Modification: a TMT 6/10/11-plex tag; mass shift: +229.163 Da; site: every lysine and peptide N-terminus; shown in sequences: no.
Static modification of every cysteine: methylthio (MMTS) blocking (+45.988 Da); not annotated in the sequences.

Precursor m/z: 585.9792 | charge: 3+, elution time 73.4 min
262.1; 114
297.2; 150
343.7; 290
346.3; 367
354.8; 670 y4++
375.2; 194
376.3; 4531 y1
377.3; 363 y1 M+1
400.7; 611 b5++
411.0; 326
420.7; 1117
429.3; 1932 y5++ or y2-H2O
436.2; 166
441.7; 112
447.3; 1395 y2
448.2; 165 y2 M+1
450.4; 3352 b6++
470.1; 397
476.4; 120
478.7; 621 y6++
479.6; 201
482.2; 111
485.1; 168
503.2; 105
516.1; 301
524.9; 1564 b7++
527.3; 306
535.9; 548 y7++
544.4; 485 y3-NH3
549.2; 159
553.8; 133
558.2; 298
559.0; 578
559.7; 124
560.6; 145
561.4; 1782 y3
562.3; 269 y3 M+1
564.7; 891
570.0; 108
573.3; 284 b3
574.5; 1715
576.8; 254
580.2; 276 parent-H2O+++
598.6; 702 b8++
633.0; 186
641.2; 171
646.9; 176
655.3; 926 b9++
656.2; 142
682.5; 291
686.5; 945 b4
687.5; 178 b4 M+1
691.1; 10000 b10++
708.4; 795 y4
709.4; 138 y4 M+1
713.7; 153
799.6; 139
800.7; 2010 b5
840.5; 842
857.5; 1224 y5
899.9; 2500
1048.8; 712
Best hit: TELLNVCM(ox)NAK
ID confidence: almost certain, 99%
PTMs: oxidation on M8; Calculated mass: 1754.9135 Da; Precursor mass error: +1.3 ppm; Share of listed intensity explained: 71%; Bonds covered: 8 of 10; Source protein: Folate receptor alpha (FOLR1, P15328); Position in protein: 31-41

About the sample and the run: Organism: Homo sapiens. The study builds a cell-free 3D model of myxoid liposarcoma by decellularising patient-derived xenograft tumours grown in nude mice. Mass spectrometry characterised the protein composition of the scaffolds (four replicates), which were then repopulated with sarcoma cells with or without FUS::DDIT3 expression and studied by RNA sequencing. Sample details: material: decellularised tumour scaffold; clinical group: myxoid liposarcoma. Enzyme used for proteolysis: trypsin. Fragmentation by CID; spectra measured on Orbitrap Fusion. Low-resolution MS/MS; allow 0.5 m/z on fragment masses.